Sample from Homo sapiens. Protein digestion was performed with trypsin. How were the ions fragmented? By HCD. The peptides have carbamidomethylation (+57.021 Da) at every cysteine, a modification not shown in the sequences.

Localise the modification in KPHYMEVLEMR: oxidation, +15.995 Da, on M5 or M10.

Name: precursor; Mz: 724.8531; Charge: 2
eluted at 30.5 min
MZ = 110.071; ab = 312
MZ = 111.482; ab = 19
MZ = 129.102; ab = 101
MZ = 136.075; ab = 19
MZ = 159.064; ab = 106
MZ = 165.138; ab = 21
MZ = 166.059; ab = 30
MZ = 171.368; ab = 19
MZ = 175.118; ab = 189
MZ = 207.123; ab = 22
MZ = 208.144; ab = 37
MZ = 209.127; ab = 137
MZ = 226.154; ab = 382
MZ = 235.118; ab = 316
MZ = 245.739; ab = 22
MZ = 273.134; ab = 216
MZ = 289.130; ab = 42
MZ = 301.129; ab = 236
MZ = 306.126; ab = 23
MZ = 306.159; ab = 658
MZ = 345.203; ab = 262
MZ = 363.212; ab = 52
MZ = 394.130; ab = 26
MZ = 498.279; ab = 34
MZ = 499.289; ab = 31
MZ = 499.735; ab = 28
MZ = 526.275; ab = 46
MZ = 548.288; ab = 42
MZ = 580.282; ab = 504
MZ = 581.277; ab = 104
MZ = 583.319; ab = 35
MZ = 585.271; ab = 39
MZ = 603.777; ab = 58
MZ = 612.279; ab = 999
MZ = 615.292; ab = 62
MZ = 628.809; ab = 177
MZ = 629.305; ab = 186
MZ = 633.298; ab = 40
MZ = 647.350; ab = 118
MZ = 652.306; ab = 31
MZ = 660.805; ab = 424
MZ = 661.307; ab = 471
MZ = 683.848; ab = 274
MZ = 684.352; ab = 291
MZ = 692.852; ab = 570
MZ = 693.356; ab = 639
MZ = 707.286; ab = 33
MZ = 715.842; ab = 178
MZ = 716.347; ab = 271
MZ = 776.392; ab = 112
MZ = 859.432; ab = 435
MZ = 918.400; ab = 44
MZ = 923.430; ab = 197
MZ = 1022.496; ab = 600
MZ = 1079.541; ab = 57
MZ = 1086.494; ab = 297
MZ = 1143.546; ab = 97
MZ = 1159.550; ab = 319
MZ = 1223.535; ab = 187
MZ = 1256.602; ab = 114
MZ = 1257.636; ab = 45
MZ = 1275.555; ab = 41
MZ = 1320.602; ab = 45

Site assignment: M5 (KPHYM[+15.9949]EVLEMR). Checked against y2 at 306.159, y5 at 647.350 and y6 at 776.392: M5 fits, no fit for M10.

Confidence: 99%
Ions assigned:
mz,ion
612.279,y9++
306.159,y2
693.356,prec-CH4SO++ iso1
1022.496,y8-CH4SO
692.852,prec-CH4SO++
580.282,y9-CH4SO++
661.307,y10++ iso1
859.432,y7-CH4SO
660.805,y10++
226.154,b2
1159.550,y9-CH4SO
235.118,internal PH
110.071,imm. H
1086.494,y8
716.347,prec-H2O++ iso1
345.203,b3-H2O
301.129,internal HY
273.134,internal HY-CO
923.430,y7
175.118,y1
629.305,y10-CH4SO++ iso1
715.842,prec-H2O++
628.809,y10-CH4SO++
209.127,b2-NH3
647.350,y5
1256.602,y10-CH4SO
776.392,y6
1143.546,b9
1079.541,b9-CH4SO
363.212,b3
526.275,b4
1320.602,y10
548.288,y4
289.130,y2-NH3
208.144,b2-H2O
498.279,a4
207.123,internal PH-CO
136.075,imm. Y